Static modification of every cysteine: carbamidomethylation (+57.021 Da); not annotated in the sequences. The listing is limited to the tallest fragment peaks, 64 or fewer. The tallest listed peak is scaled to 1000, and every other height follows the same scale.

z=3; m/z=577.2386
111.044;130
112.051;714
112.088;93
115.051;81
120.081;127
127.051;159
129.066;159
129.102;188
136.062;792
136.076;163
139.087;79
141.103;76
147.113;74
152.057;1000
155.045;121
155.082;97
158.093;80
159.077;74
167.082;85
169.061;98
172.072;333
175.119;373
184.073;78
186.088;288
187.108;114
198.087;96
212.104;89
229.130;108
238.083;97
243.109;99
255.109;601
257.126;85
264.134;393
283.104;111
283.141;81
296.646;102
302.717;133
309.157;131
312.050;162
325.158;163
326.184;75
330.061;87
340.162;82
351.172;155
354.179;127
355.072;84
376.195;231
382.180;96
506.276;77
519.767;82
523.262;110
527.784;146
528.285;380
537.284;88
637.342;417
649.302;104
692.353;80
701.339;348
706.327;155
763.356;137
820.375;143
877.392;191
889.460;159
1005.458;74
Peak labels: y1+ = 175.12; y3+ = 376.20; y4+ = 523.26; b2+ = 172.07; b3+ = 243.11; y1-NH3+ = 158.09; y5-H3PO4++ = 296.65; y6-H3PO4+ = 649.30; y6-H3PO4++ = 325.16; y7-H3PO4+ = 706.33; y8-H3PO4+ = 763.36; y8-H3PO4++ = 382.18; y9-H3PO4+ = 820.38; y10-H3PO4+ = 877.39; y12-H3PO4+ = 1005.46; b2-NH3+ = 155.05; b4-NH3+ = 283.10; internal GAG = 186.09; internal AGAG = 257.13; immonium R-NH3 = 112.09; immonium F = 120.08
Best candidate: GNAGAGAGAGAGGGGGS(ph)FSNR
Match confidence: 99%
Mods: phosphorylation on S17; Formula: C64H101N26O29P; Error: -1.5 ppm; Intensity explained: 28%; Bond coverage: 5 of 20; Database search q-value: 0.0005; Source protein: ATP-dependent RNA helicase ded1 (drh-9, Q9P6U9); Observed mass: 1728.694 Da

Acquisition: Origin (species): Neurospora crassa. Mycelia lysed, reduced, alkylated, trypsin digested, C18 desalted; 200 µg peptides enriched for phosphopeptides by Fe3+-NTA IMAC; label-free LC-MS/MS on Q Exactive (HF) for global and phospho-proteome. Sample conditions: strain: FGSC 2489; genotype: wild type; medium: Vogel's salts, pre-grown on 2% sucrose; treatment: D-xylose; dose: 2 mM; time: 2 minute; extract: IMAC phosphopeptide enrichment. Cleaved with trypsin.